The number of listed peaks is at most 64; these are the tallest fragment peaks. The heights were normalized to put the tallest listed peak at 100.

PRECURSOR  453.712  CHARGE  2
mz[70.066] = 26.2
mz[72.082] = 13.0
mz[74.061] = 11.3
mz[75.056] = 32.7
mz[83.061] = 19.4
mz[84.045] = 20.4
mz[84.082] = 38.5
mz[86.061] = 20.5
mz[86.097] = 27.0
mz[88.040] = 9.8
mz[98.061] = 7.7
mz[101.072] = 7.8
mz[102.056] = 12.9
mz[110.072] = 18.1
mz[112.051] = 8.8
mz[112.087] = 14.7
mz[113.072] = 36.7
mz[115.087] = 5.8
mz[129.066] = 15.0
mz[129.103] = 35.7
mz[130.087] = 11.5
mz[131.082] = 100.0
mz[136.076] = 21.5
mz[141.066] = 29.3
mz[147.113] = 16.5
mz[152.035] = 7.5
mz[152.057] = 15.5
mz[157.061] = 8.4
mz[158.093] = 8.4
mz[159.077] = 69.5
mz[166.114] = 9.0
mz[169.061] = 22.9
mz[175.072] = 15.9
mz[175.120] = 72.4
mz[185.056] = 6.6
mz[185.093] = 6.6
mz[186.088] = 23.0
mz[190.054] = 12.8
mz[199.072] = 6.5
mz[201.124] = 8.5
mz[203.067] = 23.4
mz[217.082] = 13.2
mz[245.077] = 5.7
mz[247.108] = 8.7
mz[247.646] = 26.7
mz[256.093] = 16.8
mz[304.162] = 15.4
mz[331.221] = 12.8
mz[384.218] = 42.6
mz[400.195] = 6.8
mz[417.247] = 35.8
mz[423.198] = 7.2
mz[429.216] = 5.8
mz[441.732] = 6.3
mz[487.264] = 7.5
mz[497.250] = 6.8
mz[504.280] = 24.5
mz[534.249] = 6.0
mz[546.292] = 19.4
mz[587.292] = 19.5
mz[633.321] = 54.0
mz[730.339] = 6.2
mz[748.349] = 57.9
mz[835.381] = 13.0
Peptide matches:
- ASDSELER (confidence 99%)
Elemental formula: C35H59N11O17
Calculated mass: 905.4090 Da
Intensity explained: 50%
Organism: Homo sapiens
Fragment matches:
84.045  imm(E-18)
86.097  imm(L/I)
88.040  imm(D)
102.056  imm(E)
112.087  imm(R-17)
131.082  a2
141.066  b2-18
158.093  y1-17
159.077  b2
175.072  internal SD-28
175.120  y1
185.056  internal SD-18
199.072  internal SE-18
203.067  internal SD
217.082  internal SE
256.093  b3-18
304.162  y2
417.247  y3
546.292  y4
633.321  y5
730.339  y6-18
748.349  y6
835.381  y7

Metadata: The sample derives from Homo sapiens. Experimental condition: treatment: vehicle (DMSO); time: 7 h; method: label-free. The peptides come from proteins digested with trypsin. Fragmentation technique: HCD.